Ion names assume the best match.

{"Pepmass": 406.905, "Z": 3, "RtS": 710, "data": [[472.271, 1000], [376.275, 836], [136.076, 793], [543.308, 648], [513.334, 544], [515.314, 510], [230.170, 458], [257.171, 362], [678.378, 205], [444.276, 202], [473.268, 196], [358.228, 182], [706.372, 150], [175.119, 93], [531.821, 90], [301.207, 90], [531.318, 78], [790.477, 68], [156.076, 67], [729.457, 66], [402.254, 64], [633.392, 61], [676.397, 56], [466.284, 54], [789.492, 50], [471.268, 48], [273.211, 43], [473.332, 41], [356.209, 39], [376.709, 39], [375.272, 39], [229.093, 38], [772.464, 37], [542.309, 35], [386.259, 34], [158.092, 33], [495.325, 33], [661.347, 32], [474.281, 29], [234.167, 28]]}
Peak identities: b3 = 472.271, y1 = 376.275, imm Y = 136.076, b4 = 543.308, y2 = 513.334, a4 = 515.314, whole tag = 230.170, y2++ = 257.171, a5 = 678.378, a3 = 444.276, b2 = 358.228, b5 = 706.372, b1 = 301.207, y3 = 676.397, a1 = 273.211, y2-H2O = 495.325
Ranking:
- [+229.1629]-AGNAYHK[+229.1629] 99%
Share of listed intensity explained: 82%
Backbone bonds with an ion: 6 of 6
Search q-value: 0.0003

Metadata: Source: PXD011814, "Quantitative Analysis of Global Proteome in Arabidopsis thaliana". Derived from Arabidopsis thaliana. Sample conditions: material: seedling. The sample was digested using trypsin. Which instrument and fragmentation? Q Exactive and HCD.